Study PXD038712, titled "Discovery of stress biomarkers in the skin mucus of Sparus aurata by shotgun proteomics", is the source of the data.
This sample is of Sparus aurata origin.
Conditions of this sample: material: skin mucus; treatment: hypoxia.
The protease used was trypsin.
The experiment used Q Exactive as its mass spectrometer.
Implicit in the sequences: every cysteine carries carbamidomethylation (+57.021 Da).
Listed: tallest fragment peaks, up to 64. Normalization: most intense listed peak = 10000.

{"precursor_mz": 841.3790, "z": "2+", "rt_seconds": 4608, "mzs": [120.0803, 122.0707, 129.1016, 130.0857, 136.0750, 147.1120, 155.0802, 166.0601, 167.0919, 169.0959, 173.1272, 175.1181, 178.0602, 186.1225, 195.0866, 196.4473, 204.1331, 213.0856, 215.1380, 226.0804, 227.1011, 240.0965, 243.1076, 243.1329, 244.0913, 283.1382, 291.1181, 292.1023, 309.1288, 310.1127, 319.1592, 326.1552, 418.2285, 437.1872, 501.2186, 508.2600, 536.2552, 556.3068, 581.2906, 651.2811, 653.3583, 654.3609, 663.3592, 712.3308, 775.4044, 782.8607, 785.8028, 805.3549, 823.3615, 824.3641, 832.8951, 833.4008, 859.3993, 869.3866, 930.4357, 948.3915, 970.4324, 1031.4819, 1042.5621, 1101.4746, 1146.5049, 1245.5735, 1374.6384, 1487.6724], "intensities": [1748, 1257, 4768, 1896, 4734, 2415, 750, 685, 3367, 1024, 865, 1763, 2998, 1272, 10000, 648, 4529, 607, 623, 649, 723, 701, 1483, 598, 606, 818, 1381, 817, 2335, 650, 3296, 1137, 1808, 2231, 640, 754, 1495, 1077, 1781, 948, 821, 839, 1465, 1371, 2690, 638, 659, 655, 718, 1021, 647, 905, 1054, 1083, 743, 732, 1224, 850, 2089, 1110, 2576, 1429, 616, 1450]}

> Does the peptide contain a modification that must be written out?
No reportable modification.

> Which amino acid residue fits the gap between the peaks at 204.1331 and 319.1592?
The gap is 115.0261, which matches aspartate (D), residue mass 115.0269.

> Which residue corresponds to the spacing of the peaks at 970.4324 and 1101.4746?
Observed difference: 131.0422. Matching residue: methionine (M). Residue mass: 131.0405.

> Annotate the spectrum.
147.11,y1
204.13,y2
319.16,y3
418.23,y4
581.29,y5
712.33,y6
859.40,y7
930.44,y8
1031.48,y9
1146.50,y10
1245.57,y11
1487.67,y13
195.09,b2
309.13,b3
437.19,b4
536.26,b5
651.28,b6
823.36,b8
970.43,b9
1101.47,b10
129.10,y1-H2O
130.09,y1-NH3
186.12,y2-H2O
291.12,b3-H2O
292.10,b3-NH3
805.35,b8-H2O
167.09,a2
508.26,a5
243.11,int(NQ)
120.08,immonium F
136.08,immonium Y

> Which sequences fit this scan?
GHNQVDTAFMYVDGK
ID confidence: 90%